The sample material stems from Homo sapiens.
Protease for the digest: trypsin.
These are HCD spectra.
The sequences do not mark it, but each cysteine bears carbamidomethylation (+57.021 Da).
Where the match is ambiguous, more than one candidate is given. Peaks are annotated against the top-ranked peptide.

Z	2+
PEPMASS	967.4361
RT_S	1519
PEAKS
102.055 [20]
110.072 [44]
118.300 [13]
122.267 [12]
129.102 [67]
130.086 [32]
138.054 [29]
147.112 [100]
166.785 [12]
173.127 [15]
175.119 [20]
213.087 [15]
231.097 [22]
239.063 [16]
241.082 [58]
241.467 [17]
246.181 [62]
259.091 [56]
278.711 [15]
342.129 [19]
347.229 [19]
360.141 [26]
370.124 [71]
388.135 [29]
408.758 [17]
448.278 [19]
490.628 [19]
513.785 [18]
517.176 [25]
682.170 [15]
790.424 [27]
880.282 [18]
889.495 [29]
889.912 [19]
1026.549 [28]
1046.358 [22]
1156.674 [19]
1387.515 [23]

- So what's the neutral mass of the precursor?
  Multiplying (m/z − 1.00728) by 2 gives a neutral mass of 1932.858 Da.

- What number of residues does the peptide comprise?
  Its length is 16 residues.

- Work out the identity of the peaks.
  147.112 is y1, 246.181 is y2, 347.229 is y3, 448.278 is y4, 790.424 is y7, 889.495 is y8, 1026.549 is y9, 513.785 is y9^2, 259.091 is b2, 388.135 is b3, 517.176 is b4, 1387.515 is b11, 129.102 is y1-H2O, 130.086 is y1-NH3, 241.082 is b2-H2O, 370.124 is b3-H2O, 231.097 is a2, 360.141 is a3, 102.055 is imm(E), 110.072 is imm(H)

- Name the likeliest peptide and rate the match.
  [+42.0106]-DTEEEDFHVDQVTTVK
Confidence: 99%

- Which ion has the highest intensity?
  The peak at m/z 147.112 belongs to y1, i.e. the last residue (K), charge 1+.

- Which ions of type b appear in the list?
  b2, b3, b4 and b11.

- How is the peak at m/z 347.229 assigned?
  The identity of the m/z 347.229 peak is y3: the last 3 residues (TVK), charge 1+.

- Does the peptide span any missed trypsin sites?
  The peptide contains none.